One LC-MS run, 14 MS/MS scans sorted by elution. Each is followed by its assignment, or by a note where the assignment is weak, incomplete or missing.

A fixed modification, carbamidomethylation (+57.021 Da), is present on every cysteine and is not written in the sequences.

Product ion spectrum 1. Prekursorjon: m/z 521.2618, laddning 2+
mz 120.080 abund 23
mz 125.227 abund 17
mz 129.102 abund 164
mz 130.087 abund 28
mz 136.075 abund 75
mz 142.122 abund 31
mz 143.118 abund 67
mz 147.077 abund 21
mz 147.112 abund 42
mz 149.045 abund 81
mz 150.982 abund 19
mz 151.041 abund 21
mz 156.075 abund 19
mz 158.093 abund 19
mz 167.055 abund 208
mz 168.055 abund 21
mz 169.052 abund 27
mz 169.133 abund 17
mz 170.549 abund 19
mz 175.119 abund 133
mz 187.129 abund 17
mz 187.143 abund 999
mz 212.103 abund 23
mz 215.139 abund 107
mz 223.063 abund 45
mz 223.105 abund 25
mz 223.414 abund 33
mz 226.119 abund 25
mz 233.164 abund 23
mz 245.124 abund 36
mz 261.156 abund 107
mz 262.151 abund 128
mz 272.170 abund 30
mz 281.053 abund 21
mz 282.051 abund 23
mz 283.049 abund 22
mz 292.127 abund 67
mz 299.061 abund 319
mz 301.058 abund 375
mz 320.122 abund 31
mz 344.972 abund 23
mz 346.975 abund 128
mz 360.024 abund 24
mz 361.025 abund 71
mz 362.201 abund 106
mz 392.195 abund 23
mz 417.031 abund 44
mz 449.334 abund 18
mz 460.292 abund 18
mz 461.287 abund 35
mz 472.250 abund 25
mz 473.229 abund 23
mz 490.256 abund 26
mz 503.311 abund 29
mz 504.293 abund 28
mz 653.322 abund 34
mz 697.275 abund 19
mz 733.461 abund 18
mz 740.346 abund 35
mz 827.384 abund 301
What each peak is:
y1-H2O+	129.102
y1-NH3+	130.087
Imm-Y	136.075
y1+	147.112
a2+	187.143
b2+	215.139
y2+	261.156
internal YQ	292.127
y3+	362.201
y4-H2O+	472.250
y4-NH3+	473.229
y4+	490.256
y5+	653.322
y6+	740.346
y7+	827.384
Top hit: TLSSYQTNK, probability 99%
Bond coverage: 7 of 8; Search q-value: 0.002

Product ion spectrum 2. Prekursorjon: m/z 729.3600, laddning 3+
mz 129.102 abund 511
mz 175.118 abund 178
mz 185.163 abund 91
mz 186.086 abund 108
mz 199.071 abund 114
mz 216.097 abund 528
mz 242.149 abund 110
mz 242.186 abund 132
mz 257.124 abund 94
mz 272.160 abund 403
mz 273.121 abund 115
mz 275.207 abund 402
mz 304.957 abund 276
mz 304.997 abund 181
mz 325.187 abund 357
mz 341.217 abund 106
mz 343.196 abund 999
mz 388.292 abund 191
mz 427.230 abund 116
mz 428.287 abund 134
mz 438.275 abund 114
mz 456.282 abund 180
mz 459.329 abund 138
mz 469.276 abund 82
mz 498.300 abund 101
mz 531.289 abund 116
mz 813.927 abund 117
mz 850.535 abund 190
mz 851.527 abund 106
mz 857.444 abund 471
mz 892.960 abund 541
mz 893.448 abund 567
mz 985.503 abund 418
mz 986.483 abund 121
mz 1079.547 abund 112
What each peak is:
y1+	175.118
b2-NH3+	199.071
b2+	216.097
internal GQA	257.124
internal LAS	272.160
b3+	273.121
internal ALAS	343.196
y15++	813.927
y16++	857.444
y17++	892.960
y19++	985.503
Top hit: SQGQASSCVALASPRPPSQTR picked at isotope +1, probability 90%
Bond coverage: 6 of 20; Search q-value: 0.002

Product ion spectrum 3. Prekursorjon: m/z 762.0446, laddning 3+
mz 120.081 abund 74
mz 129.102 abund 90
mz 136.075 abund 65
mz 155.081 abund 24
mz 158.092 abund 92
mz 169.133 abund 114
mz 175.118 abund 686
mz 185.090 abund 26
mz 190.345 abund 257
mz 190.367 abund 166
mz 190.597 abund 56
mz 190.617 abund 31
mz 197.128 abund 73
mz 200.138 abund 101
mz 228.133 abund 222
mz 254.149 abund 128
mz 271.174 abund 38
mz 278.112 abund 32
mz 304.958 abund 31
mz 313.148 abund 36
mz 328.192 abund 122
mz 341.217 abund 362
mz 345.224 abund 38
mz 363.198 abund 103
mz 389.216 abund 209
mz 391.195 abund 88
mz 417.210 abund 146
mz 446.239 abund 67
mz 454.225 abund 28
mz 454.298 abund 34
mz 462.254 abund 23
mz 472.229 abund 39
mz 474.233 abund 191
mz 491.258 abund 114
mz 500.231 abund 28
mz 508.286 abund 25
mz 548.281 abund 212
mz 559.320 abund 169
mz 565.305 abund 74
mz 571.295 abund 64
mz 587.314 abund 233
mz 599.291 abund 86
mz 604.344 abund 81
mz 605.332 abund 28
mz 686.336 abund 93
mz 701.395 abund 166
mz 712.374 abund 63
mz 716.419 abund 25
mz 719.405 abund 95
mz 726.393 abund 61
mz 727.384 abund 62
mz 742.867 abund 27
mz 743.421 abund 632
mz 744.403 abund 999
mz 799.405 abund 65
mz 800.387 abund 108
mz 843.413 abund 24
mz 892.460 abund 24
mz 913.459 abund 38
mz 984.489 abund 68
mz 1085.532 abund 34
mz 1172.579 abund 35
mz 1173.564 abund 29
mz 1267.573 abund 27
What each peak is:
Imm-F	120.081
y1-NH3+	158.092
y1+	175.118
internal PSQ	313.148
y4+	462.254
a5+	472.229
b5+	500.231
a6+	571.295
b6+	599.291
y6+	686.336
b7+	712.374
y14++	742.867
b8+	799.405
y7+	800.387
y17++	892.460
y8+	913.459
y9+	984.489
y10+	1085.532
y11+	1172.579
Top hit: AGFSHVISPSQSTALNHSVGMR picked at isotope +1, probability 99%
Bond coverage: 12 of 21; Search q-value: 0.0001

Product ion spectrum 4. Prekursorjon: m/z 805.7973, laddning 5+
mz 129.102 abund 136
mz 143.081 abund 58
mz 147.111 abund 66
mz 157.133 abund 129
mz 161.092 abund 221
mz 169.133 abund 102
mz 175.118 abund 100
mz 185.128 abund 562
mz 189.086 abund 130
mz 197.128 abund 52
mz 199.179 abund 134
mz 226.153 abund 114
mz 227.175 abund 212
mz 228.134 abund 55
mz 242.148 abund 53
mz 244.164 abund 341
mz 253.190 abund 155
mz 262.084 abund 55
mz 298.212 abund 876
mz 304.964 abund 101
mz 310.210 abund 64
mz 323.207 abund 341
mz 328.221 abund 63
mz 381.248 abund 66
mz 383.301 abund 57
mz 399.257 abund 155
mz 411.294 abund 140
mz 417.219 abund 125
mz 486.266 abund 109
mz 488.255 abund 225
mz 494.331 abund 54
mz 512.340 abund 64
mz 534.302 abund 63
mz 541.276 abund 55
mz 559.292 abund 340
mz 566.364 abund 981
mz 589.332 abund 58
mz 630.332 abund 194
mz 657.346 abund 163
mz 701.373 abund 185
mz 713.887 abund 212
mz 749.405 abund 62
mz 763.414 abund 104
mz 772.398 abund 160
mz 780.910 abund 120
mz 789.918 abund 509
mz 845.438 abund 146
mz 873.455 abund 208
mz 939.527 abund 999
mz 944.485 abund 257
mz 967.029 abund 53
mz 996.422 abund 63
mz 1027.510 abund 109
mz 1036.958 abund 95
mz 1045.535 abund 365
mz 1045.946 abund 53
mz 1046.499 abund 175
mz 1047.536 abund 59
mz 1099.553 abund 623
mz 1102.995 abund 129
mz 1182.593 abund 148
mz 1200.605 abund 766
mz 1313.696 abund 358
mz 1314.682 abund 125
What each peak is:
a2+	161.092
y1+	175.118
b2+	189.086
y3+	417.219
y4+	488.255
internal PVSLH	534.302
y5+	559.292
y6+	630.332
y7+	701.373
y8+	772.398
y16-H2O++	780.910
y16++	789.918
y17-NH3++	845.438
y9+	873.455
y10+	944.485
y19++	967.029
b18++	996.422
b19-H2O++	1036.958
y11+	1045.535
b19++	1045.946
y12+	1182.593
Top hit: TSQNLASSHTYDNFHSNSVLLQPVSLHTATAAAAANQR picked at isotope +2, probability 90%
Bond coverage: 15 of 37; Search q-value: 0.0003

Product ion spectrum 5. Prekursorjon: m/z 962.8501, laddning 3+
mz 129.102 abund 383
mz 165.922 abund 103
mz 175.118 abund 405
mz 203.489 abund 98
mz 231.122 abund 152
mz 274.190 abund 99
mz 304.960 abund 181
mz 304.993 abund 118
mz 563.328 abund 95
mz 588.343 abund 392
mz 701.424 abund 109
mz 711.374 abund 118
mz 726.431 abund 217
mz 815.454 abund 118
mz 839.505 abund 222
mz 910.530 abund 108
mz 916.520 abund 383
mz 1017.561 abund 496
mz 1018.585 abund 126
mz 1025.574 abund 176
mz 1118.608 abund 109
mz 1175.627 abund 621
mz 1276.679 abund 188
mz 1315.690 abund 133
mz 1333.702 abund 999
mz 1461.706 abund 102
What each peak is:
y1+	175.118
y2+	274.190
y5+	588.343
y6+	701.424
b13-H2O++	711.374
b6+	726.431
b7+	839.505
y8+	916.520
y9+	1017.561
b9+	1025.574
y10+	1118.608
y11+	1175.627
y12+	1276.679
y13-H2O+	1315.690
y13+	1333.702
Top hit: KHLAYLIADQGQTLGTGTTTNLSQVVR picked at isotope +1, probability 99%
Bond coverage: 13 of 26; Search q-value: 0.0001

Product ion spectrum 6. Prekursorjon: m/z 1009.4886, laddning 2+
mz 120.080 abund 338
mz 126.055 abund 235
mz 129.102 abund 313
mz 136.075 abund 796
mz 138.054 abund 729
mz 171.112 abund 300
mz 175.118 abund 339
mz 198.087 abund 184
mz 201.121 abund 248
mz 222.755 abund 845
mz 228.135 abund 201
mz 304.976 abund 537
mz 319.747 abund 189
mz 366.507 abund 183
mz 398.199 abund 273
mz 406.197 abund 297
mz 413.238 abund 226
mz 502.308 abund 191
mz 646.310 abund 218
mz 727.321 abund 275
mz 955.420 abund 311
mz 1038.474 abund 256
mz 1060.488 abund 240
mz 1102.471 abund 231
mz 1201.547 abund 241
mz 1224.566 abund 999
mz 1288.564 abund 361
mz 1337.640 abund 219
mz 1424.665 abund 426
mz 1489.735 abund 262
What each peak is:
Imm-Y	136.075
b2+	171.112
y1+	175.118
b3+	228.135
b5-H2O+	398.199
y6+	727.321
y8+	955.420
y9-CH4SO+	1038.474
y9+	1102.471
y10+	1201.547
y11-CH4SO+	1224.566
y11+	1288.564
Top hit: LGGTSLSLSVM(ox)EVNSGMYR picked at isotope +1, probability 90%
Bond coverage: 8 of 18; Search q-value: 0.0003

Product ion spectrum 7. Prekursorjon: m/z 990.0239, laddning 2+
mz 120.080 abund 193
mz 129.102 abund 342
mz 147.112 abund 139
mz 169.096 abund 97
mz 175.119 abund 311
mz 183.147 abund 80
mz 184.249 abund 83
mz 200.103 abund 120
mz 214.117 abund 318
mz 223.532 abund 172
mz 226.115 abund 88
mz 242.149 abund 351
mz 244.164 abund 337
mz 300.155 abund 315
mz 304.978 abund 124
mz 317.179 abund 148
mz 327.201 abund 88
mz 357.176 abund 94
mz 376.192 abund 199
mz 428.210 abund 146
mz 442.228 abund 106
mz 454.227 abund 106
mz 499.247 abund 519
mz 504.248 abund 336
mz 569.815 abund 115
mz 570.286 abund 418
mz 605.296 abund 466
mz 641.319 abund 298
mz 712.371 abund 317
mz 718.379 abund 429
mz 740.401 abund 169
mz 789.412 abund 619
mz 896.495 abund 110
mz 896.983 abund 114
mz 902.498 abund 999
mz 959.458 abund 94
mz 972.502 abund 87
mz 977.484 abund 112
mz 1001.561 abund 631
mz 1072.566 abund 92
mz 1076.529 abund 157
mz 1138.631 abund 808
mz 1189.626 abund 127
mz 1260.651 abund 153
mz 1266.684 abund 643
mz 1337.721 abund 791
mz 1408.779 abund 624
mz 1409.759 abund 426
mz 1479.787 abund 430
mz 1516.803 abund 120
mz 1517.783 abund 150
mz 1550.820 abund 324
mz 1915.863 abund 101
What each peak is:
y1+	175.119
internal QA	200.103
internal AAA	214.117
internal LQ	242.149
b3+	300.155
internal DLQ	357.176
y4+	376.192
b4+	428.210
b5+	499.247
y6+	504.248
y12++	569.815
b6+	570.286
y7+	605.296
b7+	641.319
b8+	712.371
y8+	718.379
y16++	740.401
y9+	789.412
y19++	896.495
y10+	902.498
b10-H2O+	959.458
b10+	977.484
y11+	1001.561
b11+	1076.529
y12+	1138.631
b12+	1189.626
b13+	1260.651
y13+	1266.684
y14+	1337.721
y15+	1408.779
y16+	1479.787
y17+	1550.820
Top hit: ADLQAAAAQHVLALTGAGSGR picked at isotope +1, probability 99%
Bond coverage: 16 of 20; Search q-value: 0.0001

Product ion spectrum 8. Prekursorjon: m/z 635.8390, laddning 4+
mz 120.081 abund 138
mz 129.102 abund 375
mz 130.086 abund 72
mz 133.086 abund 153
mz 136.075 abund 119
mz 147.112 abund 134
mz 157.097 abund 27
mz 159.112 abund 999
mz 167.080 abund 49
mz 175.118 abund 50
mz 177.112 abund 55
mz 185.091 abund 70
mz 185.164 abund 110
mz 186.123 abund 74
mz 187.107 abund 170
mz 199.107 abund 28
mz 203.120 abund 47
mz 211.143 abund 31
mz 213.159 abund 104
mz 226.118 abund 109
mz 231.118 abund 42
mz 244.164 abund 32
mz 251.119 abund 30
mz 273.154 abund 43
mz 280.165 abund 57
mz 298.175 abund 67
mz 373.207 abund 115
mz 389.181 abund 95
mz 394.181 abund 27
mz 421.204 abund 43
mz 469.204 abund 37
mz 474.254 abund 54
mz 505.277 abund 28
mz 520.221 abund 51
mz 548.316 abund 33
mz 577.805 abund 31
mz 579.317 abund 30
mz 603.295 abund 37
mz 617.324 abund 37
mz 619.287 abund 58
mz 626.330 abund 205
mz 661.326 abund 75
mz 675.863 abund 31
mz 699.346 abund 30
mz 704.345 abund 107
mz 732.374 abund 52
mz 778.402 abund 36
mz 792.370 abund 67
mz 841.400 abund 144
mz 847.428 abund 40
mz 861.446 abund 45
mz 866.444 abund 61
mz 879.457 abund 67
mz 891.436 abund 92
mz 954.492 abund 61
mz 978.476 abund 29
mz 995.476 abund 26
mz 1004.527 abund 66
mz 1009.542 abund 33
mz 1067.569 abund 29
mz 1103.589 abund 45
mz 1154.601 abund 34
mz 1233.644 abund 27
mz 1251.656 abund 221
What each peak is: no assignments
Top hit: not identified

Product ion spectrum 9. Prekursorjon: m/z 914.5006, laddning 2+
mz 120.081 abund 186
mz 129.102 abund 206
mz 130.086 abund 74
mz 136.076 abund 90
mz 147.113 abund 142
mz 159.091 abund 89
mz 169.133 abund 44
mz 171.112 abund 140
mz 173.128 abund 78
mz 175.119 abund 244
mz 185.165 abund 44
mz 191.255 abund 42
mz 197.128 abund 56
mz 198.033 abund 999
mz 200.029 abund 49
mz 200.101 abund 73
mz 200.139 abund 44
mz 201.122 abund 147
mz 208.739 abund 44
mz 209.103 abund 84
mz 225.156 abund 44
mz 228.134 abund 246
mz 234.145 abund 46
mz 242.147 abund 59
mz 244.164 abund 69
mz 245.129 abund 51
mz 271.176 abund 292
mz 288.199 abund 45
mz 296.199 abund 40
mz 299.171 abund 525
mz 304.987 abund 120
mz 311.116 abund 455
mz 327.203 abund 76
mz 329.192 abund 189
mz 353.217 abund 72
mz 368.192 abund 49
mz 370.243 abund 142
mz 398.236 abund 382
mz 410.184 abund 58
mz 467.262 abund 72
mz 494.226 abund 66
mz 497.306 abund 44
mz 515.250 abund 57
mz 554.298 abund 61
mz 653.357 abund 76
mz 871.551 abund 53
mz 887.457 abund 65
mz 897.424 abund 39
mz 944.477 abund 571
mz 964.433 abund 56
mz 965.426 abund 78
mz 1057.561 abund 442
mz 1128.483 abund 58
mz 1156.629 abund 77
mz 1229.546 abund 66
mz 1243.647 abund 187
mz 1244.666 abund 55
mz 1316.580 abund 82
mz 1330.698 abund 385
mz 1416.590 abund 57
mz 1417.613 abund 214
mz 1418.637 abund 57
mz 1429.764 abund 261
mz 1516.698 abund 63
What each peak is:
b2+	171.112
internal SI-CO	173.128
y1+	175.119
internal AGA	200.101
a3+	200.139
internal SI	201.122
b3+	228.134
internal LGA	242.147
a4+	271.176
b4+	299.171
internal GAVV	327.203
y3+	329.192
a5+	370.243
b5+	398.236
b6+	497.306
y5+	515.250
b8-H2O+	653.357
y9+	887.457
y10+	944.477
y11+	1057.561
y12+	1156.629
y14+	1330.698
y15+	1429.764
Top hit: VAGAVVSSVLGATSIGEGPR picked at isotope +1, probability 99%
Bond coverage: 12 of 19; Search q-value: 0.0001

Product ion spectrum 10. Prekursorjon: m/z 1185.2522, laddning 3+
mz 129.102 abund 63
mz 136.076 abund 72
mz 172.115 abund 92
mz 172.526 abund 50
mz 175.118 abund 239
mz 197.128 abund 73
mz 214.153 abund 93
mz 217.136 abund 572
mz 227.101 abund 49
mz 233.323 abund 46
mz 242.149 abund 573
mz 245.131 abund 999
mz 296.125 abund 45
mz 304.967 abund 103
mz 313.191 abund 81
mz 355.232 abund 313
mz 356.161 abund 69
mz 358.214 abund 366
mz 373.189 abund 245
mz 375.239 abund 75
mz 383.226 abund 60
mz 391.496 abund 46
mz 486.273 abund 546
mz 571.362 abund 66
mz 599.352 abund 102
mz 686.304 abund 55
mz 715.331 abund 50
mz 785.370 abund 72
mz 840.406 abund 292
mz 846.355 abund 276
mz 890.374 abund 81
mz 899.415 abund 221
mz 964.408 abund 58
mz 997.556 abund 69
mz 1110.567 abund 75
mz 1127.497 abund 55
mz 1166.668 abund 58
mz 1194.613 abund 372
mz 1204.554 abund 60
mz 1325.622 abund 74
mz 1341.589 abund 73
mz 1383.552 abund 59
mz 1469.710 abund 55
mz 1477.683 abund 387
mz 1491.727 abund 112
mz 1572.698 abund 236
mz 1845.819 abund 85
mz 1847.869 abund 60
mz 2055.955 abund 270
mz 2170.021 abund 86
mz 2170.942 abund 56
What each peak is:
y1-H2O+	129.102
internal IQ-CO	214.153
a2+	217.136
internal PE	227.101
internal IQ	242.149
b2+	245.131
internal LIQ	355.232
b3+	358.214
b4+	486.273
a5+	571.362
b5+	599.352
y8+	840.406
y11+	1194.613
y12+	1325.622
y28++	1477.683
y14+	1572.698
y17+	1845.819
y19+	2055.955
y20+	2170.021
Top hit: MLIQLPSASQSQVNPLSSVSCMPTRPPGPEESK picked at isotope +1, probability 90%
Bond coverage: 11 of 32; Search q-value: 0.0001

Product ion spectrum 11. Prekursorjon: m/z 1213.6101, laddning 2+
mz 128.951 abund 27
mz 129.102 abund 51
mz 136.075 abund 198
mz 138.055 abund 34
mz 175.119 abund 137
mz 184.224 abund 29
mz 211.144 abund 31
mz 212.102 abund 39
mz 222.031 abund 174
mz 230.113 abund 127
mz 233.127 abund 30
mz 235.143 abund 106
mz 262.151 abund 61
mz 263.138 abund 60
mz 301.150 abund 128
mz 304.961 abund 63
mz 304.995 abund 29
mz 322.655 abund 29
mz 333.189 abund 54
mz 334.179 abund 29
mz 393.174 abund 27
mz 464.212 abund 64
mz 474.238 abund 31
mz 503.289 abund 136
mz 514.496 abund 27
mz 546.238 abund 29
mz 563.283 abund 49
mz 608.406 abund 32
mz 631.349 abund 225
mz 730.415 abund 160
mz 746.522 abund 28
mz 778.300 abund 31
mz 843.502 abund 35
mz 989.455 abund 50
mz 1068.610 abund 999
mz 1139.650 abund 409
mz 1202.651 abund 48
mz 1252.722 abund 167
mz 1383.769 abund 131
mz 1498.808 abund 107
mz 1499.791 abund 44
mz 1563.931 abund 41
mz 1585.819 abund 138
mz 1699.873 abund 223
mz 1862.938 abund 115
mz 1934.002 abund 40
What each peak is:
Imm-Y	136.075
y1+	175.119
internal TQ-H2O	212.102
internal TQ	230.113
a2+	235.143
y2+	262.151
b2+	263.138
internal TQA	301.150
y3+	333.189
internal YTQ	393.174
internal YTQA	464.212
b4-H2O+	474.238
y5+	503.289
b5+	563.283
y6+	631.349
y7+	730.415
y8+	843.502
y10+	1068.610
y11+	1139.650
y12+	1252.722
y13+	1383.769
y14+	1498.808
y15+	1585.819
y16+	1699.873
y17+	1862.938
y18+	1934.002
Top hit: VYTQAYNSDMLAPQLVQGLASR picked at isotope +1, probability 99%
Bond coverage: 17 of 21; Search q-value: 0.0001

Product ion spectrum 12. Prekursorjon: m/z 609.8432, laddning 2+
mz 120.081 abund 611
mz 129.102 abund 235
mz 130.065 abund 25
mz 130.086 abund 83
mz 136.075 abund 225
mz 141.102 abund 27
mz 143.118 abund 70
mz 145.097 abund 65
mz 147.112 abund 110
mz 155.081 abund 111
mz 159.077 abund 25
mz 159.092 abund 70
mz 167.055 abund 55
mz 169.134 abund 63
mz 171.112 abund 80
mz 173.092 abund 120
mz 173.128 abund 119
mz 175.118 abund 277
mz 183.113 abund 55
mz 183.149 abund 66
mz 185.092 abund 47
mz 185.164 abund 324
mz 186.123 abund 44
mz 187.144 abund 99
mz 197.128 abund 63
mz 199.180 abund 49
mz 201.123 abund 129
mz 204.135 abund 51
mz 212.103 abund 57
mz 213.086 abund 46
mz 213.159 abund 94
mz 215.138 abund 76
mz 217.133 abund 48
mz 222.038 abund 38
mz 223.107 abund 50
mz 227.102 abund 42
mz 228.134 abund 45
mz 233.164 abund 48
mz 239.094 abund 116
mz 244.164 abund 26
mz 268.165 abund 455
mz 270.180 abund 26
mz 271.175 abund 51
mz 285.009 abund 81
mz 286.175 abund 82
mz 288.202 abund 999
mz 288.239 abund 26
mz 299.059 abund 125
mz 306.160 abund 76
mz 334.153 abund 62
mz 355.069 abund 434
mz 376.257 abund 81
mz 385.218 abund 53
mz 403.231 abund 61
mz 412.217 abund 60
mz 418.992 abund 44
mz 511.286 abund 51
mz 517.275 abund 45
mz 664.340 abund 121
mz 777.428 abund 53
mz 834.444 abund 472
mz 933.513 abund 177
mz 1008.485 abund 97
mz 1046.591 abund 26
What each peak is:
Imm-F	120.081
internal GL-CO	143.118
a2+	145.097
b2-H2O+	155.081
internal GL	171.112
b2+	173.092
y1+	175.118
internal LV-CO	185.164
internal TL-CO	187.144
internal TL-H2O	197.128
internal LV	213.159
internal TL	215.138
b3-H2O+	268.165
internal LVG	270.180
y2-NH3+	271.175
b3+	286.175
y2+	288.202
y3-H2O+	385.218
y3+	403.231
y4+	517.275
y5+	664.340
y6+	777.428
y7+	834.444
y8+	933.513
y9+	1046.591
Top hit: ATLVGLFNN(deam)LR, probability 98%
Bond coverage: 9 of 10; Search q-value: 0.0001

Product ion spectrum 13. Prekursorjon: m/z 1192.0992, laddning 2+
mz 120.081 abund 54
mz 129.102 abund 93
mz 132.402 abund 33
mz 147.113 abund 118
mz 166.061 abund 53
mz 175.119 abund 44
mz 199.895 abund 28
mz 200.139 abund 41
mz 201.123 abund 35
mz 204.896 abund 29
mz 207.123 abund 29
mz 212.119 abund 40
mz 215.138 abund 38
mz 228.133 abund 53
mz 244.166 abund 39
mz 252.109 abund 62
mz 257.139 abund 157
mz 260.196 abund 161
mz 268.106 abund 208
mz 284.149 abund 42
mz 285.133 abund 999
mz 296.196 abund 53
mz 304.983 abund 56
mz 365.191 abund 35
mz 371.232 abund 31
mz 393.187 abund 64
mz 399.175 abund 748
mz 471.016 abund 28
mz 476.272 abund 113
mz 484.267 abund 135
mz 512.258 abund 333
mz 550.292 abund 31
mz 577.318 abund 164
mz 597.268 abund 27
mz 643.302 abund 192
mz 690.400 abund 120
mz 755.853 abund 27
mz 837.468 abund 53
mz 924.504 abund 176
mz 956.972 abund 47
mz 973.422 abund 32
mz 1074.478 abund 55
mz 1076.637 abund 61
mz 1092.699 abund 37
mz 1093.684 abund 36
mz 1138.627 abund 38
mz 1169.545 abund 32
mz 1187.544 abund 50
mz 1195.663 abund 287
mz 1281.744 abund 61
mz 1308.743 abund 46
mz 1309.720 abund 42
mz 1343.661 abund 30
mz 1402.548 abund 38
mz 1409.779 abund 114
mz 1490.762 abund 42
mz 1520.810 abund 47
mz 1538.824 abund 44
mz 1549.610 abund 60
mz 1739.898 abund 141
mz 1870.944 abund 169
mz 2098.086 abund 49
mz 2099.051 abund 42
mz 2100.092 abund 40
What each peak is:
Imm-F	120.081
y1-H2O+	129.102
y1+	147.113
internal NI-CO	200.139
internal LS	201.123
internal TI	215.138
internal NI	228.133
internal HN	252.109
a2+	257.139
y2+	260.196
b2+	285.133
internal HNI	365.191
y3-H2O+	371.232
b3+	399.175
y4+	476.272
a4+	484.267
b4+	512.258
y5+	577.318
b5+	643.302
y6+	690.400
y7+	837.468
y8+	924.504
b8+	973.422
b9+	1074.478
y10+	1138.627
b10-H2O+	1169.545
b10+	1187.544
y11+	1195.663
y12+	1308.743
y13+	1409.779
y14-H2O+	1520.810
y14+	1538.824
y16+	1739.898
y17+	1870.944
y19+	2098.086
Top hit: FHNIMSNETIGTLSFLTSEIK picked at isotope +1, probability 99%
Bond coverage: 16 of 20; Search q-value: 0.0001

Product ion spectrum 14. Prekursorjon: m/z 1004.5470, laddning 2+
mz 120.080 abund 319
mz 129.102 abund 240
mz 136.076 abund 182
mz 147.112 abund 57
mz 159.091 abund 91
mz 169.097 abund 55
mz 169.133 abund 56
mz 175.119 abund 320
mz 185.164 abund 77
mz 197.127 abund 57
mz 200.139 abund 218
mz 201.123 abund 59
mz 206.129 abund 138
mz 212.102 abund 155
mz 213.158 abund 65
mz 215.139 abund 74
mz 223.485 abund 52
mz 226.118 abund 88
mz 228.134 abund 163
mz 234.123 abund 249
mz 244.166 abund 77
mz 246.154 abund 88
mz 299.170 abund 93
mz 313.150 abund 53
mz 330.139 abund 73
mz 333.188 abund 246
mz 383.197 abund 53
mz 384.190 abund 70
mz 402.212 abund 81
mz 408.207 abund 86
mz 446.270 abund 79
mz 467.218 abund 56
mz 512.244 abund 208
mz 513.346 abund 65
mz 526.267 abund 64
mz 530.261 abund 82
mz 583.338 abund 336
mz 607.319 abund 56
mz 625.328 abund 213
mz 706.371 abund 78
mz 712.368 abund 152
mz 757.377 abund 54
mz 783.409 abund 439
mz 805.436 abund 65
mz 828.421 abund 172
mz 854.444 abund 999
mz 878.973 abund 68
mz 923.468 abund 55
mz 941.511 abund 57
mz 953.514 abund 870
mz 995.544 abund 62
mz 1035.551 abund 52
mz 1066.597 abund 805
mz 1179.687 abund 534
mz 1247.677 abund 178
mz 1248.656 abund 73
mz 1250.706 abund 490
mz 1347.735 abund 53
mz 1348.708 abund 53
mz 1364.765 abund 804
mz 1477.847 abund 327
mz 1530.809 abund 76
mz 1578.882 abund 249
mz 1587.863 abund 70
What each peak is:
a2+	129.102
y1+	175.119
internal LV-CO	185.164
internal TL-H2O	197.127
internal LN-CO	200.139
internal LS	201.123
internal LV	213.158
internal TL	215.139
b3-H2O+	226.118
internal LN	228.134
y2+	246.154
internal LNA	299.170
y3+	333.188
y4+	446.270
b7-H2O+	512.244
b7+	530.261
y5+	583.338
b8-H2O+	625.328
y6+	712.368
b9+	757.377
y7+	783.409
b10+	828.421
y8+	854.444
b11+	941.511
y9+	953.514
prec-NH3++	995.544
y10+	1066.597
y11+	1179.687
y12+	1250.706
y13-NH3+	1347.735
y13+	1364.765
y14+	1477.847
y15+	1578.882
Top hit: VGSGGATLNALLVAAEHLSAR picked at isotope +1, probability 99%
Bond coverage: 15 of 20; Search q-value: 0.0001

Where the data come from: Sample organism: Mus musculus. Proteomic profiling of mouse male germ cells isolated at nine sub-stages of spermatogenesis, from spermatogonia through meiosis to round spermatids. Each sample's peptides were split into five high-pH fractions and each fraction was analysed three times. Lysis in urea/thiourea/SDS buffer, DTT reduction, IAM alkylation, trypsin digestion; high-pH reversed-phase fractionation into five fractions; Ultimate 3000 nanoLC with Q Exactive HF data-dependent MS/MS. Sample conditions: material: male germ cells; fraction: fraction 5. Proteins were proteolysed with trypsin. Measured on Q Exactive HF (HCD).